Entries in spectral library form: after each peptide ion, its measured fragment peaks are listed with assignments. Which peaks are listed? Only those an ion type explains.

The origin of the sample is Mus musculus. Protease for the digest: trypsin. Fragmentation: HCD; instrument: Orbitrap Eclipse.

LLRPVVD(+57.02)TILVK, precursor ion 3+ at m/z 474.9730
579.397   100 b5
678.465   42 b6
655.413   41 y11^2
551.403   39 a5
745.444   38 y6
147.112   32 y1
199.180   30 a2
359.265   30 y3
246.181   28 y2
598.871   28 y10^2
129.102   24 y1-H2O
573.397   21 y5
650.472   20 a6
383.276   19 b3
951.559   19 b8
130.086   17 y1-NH3
387.188   17 int. D(+57.02)TI
227.175   15 b2
369.177   15 int. D(+57.02)TI-H2O
328.224   12 int. TIL
472.350   12 y4
215.139   12 int. TI
1064.643   11 b9
425.760   11 b7^2
850.511   11 b7
500.272   10 int. D(+57.02)TIL
256.092   10 int. D(+57.02)T-H2O
844.512   9 y7
197.128   8 int. PV
274.103   8 int. D(+57.02)T
646.411   8 y11-H2O^2
187.143   8 int. TI-CO
923.569   7 a8
169.133   6 int. PV-CO
310.212   6 int. TIL-H2O
467.279   6 b8-H2O^2
933.549   5 b8-H2O
Confidence in the match: strong

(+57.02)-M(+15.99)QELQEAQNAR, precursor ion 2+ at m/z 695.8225
929.478   100 y8
816.394   96 y7
1058.520   86 y9
688.336   71 y6
559.293   57 y5
462.164   31 b3
333.121   29 b2
799.368   29 y7-NH3
488.257   23 y4
175.118   19 y1
1186.578   17 y10
360.198   16 y3
269.124   15 b2-CH4SO
398.166   15 b3-CH4SO
1169.550   14 y10-NH3
158.091   14 y1-NH3
246.155   11 y2
445.138   11 b3-NH3
1040.505   11 y9-H2O
305.127   9 a2
258.107   8 int. QE
912.453   8 y8-NH3
575.247   8 b4
177.068   8 a1
798.383   8 y7-H2O
1041.493   7 y9-NH3
671.307   7 y6-NH3
471.231   6 y4-NH3
101.070   6 immonium Q
343.171   6 y3-NH3
670.323   5 y6-H2O
242.149   5 int. LQ
Confidence in the match: strong